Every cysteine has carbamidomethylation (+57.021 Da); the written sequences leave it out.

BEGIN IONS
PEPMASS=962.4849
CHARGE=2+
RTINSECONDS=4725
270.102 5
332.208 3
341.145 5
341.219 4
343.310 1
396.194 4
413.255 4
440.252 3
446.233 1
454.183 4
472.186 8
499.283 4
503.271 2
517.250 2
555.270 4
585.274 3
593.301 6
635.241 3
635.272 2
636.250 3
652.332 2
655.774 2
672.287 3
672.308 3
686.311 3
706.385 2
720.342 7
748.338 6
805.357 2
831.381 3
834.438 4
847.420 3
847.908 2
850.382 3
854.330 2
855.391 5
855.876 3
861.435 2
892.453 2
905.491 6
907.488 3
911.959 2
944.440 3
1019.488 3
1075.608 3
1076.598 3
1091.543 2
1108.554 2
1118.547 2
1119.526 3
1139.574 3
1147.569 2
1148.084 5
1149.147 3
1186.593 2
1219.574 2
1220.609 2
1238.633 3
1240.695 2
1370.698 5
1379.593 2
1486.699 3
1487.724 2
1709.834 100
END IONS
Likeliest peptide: TLPGADMYLGAQLFDGVR
Estimated probability: 99%
Modified residues: none
Elemental formula: C86H134N22O26S
Mass error: -0.4 ppm
Explained intensity: 54%
Backbone bonds with an ion: 11 of 17
Protein: Porin (SAMN05444388_101124, A0A1M5FVJ1)
Observed mass: 1922.955 Da
Annotated peaks: 446.233 is y4, 593.301 is y5 +F, 706.385 is y6 +L, 834.438 is y7 +Q, 905.491 is y8 +A, 1075.608 is y10 +LG, 1238.633 is y11 +Y, 1709.834 is y16, 911.959 is y17^2 +L, 440.252 is b5, 555.270 is b6 +D, 686.311 is b7 +M, 1019.488 is b10 +YLG, 831.381 is b8-H2O, 944.440 is b9-H2O, 341.145 is internal PGAD, 472.186 is internal PGADM

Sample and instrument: Organism: Flavobacterium johnsoniae. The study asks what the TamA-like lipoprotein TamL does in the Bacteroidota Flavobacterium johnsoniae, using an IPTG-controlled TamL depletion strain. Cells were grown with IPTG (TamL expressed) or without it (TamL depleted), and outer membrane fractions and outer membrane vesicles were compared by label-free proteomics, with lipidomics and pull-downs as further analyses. Recorded for this sample: medium: CYE medium. The sample was digested using trypsin. Measurements were performed with timsTOF Pro as the instrument.